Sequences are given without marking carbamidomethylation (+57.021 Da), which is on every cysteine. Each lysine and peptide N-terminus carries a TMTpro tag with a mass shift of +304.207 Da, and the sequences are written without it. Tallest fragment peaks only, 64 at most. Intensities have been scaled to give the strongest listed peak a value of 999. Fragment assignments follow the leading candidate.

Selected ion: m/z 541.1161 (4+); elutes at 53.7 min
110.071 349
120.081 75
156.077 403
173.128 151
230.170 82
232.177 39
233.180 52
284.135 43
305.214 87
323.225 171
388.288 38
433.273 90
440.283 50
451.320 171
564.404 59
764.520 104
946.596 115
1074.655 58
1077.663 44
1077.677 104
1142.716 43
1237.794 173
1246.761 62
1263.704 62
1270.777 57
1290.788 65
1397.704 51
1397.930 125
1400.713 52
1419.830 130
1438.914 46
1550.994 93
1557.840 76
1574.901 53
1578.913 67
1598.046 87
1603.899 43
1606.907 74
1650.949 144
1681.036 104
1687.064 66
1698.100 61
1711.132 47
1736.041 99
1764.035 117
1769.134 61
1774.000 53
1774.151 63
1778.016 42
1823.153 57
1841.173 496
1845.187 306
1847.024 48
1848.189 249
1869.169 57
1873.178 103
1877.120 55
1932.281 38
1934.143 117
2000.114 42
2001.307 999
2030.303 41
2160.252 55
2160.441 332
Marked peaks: y_1 451.32, y_2 564.40, y_4 764.52, b_4 1397.93, b_6 1598.05, b_7 1711.13, tag ion 305.21
Interpretation: KKIDSLLK (prob. 0.50); else KKLDSLIK (prob. 0.35); else something else (prob. 0.15)
These differ only by I and L, which have the same mass.
Neutral mass: 2160.435 Da

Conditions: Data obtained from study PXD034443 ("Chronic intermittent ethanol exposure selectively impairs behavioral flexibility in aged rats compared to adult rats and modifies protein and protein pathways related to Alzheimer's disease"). Sampled organism(s): Rattus norvegicus. Sample conditions: material: hippocampus; time: aged (70 weeks old at start); tmt mix: ethanol gavage and water gavage rats; fraction: 24. The protease here was trypsin. Mass spectrometer: Q Exactive HF.